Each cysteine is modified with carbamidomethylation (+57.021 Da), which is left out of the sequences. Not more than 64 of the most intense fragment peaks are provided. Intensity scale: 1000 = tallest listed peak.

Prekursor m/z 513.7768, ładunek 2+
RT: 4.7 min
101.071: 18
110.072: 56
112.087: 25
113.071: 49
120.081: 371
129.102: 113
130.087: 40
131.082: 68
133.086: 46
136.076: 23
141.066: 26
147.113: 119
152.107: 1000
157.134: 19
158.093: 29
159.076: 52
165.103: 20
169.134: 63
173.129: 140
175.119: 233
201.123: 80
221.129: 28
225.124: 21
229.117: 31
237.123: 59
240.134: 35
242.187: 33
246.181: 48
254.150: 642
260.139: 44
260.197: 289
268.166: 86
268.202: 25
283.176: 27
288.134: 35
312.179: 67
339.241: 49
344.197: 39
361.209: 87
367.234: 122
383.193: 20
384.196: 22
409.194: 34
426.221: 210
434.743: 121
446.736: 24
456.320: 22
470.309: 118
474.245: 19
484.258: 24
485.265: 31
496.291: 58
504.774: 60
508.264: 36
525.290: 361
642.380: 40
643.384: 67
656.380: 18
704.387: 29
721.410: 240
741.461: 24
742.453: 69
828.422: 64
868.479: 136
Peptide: GTFK[+68.0262]VNHR
Probability: 90%
Alternatives: none close
Theoretical neutral mass: 1025.5407 Da; Backbone bonds with an ion: 7 of 7; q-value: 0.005; From protein: DNA-binding protein HU-alpha (hupA, P0ACF2); Location: 48-55; Measured neutral mass: 1025.539 Da; Termini: one end was not made by the enzyme
Assignments: 110.072 = imm H | 112.087 = imm R-17 | 120.081 = imm F | 131.082 = a2 | 141.066 = b2-18 | 158.093 = y1-17 | 159.076 = b2 | 175.119 = y1 | 288.134 = b3-18 | 312.179 = y2 | 361.209 = y5(2+) | 409.194 = y3-17 | 426.221 = y3 | 434.743 = y6(2+) | 484.258 = b4-18 | 485.265 = y7(2+) | 504.774 = parent-18(2+) | 508.264 = y4-17 | 525.290 = y4 | 704.387 = y5-17 | 721.410 = y5 | 868.479 = y6

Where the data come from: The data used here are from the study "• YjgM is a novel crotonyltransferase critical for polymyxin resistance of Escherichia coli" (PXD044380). The sample was taken from Escherichia coli. Conditions of this sample: material: whole-cell protein; genotype: wild type; extract: crotonyl-lysine peptide enrichment. Proteins were digested with trypsin. Instrument: Q Exactive, HCD.